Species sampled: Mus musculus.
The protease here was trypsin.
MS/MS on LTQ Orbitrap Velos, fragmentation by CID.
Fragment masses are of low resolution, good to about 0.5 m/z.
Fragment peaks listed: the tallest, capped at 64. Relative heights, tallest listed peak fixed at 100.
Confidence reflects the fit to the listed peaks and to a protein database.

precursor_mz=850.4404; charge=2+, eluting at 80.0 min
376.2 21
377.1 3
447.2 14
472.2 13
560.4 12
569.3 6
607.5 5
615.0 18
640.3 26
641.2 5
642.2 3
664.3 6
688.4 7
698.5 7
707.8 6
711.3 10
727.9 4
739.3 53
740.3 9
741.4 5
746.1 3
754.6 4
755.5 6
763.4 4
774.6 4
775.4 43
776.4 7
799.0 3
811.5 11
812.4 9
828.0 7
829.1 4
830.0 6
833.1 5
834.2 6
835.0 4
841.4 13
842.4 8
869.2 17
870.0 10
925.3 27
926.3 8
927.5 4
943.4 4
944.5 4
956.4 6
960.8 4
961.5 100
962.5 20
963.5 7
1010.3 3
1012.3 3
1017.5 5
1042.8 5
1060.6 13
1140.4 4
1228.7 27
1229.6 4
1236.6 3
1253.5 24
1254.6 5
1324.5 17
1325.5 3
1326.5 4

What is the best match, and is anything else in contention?
C(nem)NEPAVWSQLAK(tmt), probability 0.99

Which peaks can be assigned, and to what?
376.2: y1 | 377.1: y1 isotope | 447.2: y2 | 472.2: b3 or y6-H2O 2+ | 560.4: y3 | 615.0: y9 2+ | 640.3: b5 | 641.2: b5 isotope | 688.4: y4 | 711.3: a6 | 739.3: b6 | 740.3: b6 isotope | 775.4: y5 | 776.4: y5 isotope | 841.4: parent-H2O 2+ | 925.3: b7 | 926.3: b7 isotope | 943.4: y6-H2O | 944.5: y6-NH3 | 961.5: y6 | 962.5: y6 isotope | 1012.3: b8 | 1060.6: y7 | 1140.4: b9 | 1228.7: y9 | 1229.6: y9 isotope | 1236.6: b10-NH3 | 1253.5: b10 | 1254.6: b10 isotope | 1324.5: b11 | 1325.5: b11 isotope

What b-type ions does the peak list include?
b5, b6, b7, b8, b9, b10 and b11.

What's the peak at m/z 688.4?
Identity of m/z 688.4: y4 - the last 4 residues (QLAK), charge 1+.